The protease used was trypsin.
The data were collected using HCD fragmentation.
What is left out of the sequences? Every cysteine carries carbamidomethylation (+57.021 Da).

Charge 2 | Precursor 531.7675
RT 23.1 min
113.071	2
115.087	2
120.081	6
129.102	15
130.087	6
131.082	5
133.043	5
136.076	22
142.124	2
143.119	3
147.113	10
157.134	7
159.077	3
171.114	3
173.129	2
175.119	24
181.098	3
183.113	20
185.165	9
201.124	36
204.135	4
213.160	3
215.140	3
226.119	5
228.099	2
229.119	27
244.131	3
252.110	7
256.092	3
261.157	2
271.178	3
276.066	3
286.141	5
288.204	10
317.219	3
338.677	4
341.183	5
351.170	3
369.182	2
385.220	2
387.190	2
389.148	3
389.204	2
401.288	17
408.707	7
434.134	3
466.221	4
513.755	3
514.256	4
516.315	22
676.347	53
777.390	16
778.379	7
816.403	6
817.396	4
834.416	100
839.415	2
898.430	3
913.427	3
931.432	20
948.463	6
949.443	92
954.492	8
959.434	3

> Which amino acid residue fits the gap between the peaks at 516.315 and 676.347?
The observed gap, 160.032, agrees with the residue mass of cysteine (C) with carbamidomethylation, 160.031.

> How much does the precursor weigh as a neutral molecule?
By the relation M = (m/z − 1.00728) × 2, M is 1061.520 Da.

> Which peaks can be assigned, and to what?
y7 (834.42), y8 (949.44), y5 (676.35), a2 (201.12), b2 (229.12), y1 (175.12), y4 (516.32), y8-H2O (931.43), y3 (401.29), y6 (777.39), y2 (288.20), y7-H2O++ (408.71), y7-H2O (816.40), b3 (286.14), immonium C(cam) (133.04), int GT-CO (131.08), y8-H2O++ (466.22), y7-NH3 (817.40), y5++ (338.68), int CDI (389.15), int GT (159.08), y2-NH3 (271.18), int DGTC (434.13), int CD (276.07), y6++ (389.20), b4-H2O (369.18), b4 (387.19)

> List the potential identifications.
LDGTCDIIR
Est. probability: 99%

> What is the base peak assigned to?
m/z 834.416 is assigned as y7, that is, the last 7 residues (GTCDIIR), charge 1+.

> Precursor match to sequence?
theoretical_mz=531.7660; error=+2.7 ppm.

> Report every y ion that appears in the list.
y1, y2, y3, y4, y5, y6, y7 and y8.

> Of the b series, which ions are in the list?
b2, b3 and b4.